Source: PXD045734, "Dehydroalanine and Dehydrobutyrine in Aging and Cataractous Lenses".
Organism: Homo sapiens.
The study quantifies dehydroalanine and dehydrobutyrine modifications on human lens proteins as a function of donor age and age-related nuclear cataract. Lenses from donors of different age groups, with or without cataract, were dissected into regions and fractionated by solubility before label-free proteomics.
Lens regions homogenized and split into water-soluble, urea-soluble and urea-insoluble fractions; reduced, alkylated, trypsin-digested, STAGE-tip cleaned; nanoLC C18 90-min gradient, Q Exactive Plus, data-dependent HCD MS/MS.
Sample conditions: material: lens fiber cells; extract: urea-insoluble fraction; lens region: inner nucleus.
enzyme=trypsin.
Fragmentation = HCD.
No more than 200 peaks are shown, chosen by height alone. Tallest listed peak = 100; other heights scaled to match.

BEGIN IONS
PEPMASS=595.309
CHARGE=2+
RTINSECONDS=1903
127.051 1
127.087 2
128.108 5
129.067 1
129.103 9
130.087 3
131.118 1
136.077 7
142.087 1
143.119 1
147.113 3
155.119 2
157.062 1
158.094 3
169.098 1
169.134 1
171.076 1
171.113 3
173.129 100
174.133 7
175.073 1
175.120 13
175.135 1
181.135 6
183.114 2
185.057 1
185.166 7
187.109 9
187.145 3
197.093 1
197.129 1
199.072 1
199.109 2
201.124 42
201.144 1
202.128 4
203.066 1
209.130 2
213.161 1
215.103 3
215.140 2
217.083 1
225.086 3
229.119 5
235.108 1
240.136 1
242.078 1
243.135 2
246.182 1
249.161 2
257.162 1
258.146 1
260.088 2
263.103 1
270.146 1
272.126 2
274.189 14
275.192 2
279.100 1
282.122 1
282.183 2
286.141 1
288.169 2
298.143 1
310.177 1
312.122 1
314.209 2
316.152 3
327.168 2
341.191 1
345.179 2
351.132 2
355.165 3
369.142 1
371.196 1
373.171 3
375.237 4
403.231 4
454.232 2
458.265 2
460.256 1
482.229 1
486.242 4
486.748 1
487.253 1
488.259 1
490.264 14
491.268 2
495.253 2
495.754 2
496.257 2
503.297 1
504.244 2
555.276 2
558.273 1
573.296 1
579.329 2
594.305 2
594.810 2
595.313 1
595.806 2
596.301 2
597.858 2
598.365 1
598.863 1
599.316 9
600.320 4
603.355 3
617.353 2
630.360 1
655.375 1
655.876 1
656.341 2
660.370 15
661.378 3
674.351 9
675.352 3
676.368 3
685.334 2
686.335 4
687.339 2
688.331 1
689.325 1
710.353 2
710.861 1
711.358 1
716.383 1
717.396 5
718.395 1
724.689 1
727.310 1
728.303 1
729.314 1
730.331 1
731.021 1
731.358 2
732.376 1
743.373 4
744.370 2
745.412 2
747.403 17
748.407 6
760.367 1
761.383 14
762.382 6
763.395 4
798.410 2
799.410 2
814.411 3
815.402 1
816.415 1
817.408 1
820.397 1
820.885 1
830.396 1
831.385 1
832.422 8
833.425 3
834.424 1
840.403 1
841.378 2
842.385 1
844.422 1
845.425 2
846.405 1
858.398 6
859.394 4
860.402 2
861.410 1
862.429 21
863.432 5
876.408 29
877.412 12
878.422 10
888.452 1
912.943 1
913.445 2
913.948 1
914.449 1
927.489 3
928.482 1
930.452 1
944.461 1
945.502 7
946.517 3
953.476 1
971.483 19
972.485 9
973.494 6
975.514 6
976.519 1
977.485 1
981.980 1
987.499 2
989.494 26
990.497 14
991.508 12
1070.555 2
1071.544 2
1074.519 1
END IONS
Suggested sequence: SLLDEEKAER, 98%
Modified residues: none; Monoisotopic mass: 1188.5986 Da; Matched intensity: 48%; Backbone bonds with an ion: 5 of 9; Protein: Centrosome-associated protein 350 (CEP350, Q5VT06); Location: 1195-1204; Protein's organism: Homo sapiens; Termini: one end was not made by the enzyme; Order not fixed by the main ion series: S1-L2, K7-E9
Assigned peaks: 175.120 y1, 503.297 y4, 761.383 y6, 876.408 y7, 989.494 y8, 495.253 y8++, 201.124 b2, 314.209 b3, 158.094 y1-NH3, 743.373 y6-H2O, 858.398 y7-H2O, 971.483 y8-H2O, 486.242 y8-H2O++, 183.114 b2-H2O, 173.129 a2, 595.313 p++, 229.119 LD internal, 240.136 EK-H2O internal, 258.146 EK internal, 174.133 a2 iso1, 175.135 a2 iso2, 202.128 b2 iso1, 486.748 y8-H2O++ iso1, 487.253 y8-H2O++ iso2, 495.754 y8++ iso1, 496.257 y8++ iso2, 744.370 y6-H2O iso1, 762.382 y6 iso1, 859.394 y7-H2O iso1, 860.402 y7-H2O iso2, 861.410 y7-H2O iso3, 877.412 y7 iso1, 878.422 y7 iso2, 972.485 y8-H2O iso1, 973.494 y8-H2O iso2, 990.497 y8 iso1, 991.508 y8 iso2